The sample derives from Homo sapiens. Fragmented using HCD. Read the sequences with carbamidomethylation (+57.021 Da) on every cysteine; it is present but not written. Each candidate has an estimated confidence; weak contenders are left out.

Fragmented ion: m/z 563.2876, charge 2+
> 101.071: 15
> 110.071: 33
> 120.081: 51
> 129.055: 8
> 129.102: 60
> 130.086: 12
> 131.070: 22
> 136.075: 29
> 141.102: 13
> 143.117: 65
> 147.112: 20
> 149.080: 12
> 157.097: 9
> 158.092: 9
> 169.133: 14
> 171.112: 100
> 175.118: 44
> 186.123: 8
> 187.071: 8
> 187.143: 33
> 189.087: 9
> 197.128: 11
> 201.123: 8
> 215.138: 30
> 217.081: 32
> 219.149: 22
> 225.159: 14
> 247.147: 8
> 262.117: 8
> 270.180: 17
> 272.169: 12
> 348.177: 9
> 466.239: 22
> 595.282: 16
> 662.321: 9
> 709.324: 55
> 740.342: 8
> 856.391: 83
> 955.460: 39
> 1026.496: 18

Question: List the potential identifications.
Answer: VAVFNEYQR
ID confidence: almost certain, 99%

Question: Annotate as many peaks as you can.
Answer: 175.118 (y1); 466.239 (y3); 595.282 (y4); 709.324 (y5); 856.391 (y6); 955.460 (y7); 1026.496 (y8); 171.112 (b2); 270.180 (b3); 158.092 (y1-NH3); 143.117 (a2); 262.117 (int FN); 101.071 (immonium Q); 120.081 (immonium F); 136.075 (immonium Y)

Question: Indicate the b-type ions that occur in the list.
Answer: b2 and b3.

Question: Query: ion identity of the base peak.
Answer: The peak at m/z 171.112 is the ion b2, which here means the first 2 residues (VA), charge 1+.

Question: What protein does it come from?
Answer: Annexin A11 (ANXA11, P50995), residues 392 to 400.